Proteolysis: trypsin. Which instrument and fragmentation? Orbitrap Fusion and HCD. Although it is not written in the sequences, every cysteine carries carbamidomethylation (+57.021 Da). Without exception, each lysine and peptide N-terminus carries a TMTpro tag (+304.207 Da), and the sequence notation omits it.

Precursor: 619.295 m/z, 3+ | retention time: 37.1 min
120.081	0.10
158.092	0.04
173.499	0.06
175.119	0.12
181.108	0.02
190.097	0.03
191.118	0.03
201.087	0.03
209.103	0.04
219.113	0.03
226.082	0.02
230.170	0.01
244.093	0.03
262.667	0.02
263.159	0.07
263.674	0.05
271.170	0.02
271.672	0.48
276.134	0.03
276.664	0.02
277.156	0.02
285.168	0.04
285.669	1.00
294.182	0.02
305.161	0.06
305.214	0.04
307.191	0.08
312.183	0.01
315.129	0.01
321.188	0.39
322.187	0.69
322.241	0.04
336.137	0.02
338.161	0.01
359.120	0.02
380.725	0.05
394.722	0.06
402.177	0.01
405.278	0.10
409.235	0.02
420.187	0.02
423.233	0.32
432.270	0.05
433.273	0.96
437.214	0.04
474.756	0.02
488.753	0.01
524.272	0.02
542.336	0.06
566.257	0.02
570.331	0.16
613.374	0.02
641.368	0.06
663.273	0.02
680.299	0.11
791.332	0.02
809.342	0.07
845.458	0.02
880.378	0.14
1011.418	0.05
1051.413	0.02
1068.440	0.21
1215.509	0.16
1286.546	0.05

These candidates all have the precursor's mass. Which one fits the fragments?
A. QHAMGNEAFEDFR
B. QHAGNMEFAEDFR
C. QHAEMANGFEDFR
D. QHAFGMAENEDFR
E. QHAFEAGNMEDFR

D fits best. Count of matched b and y ions: 12 for A, 12 for B, 12 for C, 22 for D and 14 for E.

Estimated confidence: 99%
Fragment assignments: 120.081 -> Imm-F, 158.092 -> y1-NH3+, 175.119 -> y1+, 181.108 -> int HA-CO, 201.087 -> int AE, 209.103 -> int HA, 219.113 -> y3++, 226.082 -> int EN-H2O, 244.093 -> int EN, 276.134 -> int AFG, 276.664 -> b2-H2O++, 277.156 -> b2-NH3++, 285.669 -> b2++, 305.161 -> y2-NH3+, 305.214 -> whole tag, 312.183 -> b3-H2O++, 315.129 -> int AEN, 321.188 -> b3++, 322.187 -> y2+, 336.137 -> int FGM, 359.120 -> int NED, 394.722 -> b4++, 405.278 -> a1+, 420.187 -> y3-NH3+, 423.233 -> b5++, 433.273 -> b1+, 437.214 -> y3+, 488.753 -> b6++, 524.272 -> b7++, 542.336 -> a2+, 566.257 -> y4+, 570.331 -> b2+, 613.374 -> a3+, 641.368 -> b3+, 663.273 -> y5-NH3+, 680.299 -> y5+, 791.332 -> y6-H2O+, 809.342 -> y6+, 845.458 -> b5+, 880.378 -> y7+, 1011.418 -> y8+, 1051.413 -> y9-NH3+, 1068.440 -> y9+, 1215.509 -> y10+, 1286.546 -> y11+